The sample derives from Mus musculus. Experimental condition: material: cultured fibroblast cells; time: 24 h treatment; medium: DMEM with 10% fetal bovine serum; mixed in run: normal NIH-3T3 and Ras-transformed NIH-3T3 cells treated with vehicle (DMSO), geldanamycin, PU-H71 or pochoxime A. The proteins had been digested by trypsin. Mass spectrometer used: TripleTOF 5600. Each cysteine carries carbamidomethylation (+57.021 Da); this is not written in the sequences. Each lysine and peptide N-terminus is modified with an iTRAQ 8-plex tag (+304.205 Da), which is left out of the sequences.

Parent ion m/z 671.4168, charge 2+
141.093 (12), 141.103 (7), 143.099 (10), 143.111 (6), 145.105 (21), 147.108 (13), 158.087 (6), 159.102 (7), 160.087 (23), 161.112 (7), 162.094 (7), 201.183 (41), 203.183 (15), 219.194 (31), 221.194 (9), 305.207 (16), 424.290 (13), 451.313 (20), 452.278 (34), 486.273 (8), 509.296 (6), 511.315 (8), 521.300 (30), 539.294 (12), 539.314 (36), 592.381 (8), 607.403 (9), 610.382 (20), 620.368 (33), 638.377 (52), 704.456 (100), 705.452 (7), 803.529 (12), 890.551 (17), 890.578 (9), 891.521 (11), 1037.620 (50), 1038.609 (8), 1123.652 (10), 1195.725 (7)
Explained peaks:
y1 +K	451.313
y3 +GV	607.403
y4 +P	704.456
y5 +V	803.529
y6 +S	890.551
b1 +F	452.278
b2 +S	539.314
b3 +V	638.377
b6 +PGV	891.521
b2-H2O	521.300
b3-H2O	620.368
a1	424.290
a2	511.315
a3	610.382
Plausible peptides:
* FSVPGVK, high, 99%
Calculated monoisotopic mass: 1340.8277 Da | Protein's organism: Mus musculus | Order taken from the database: G5-V6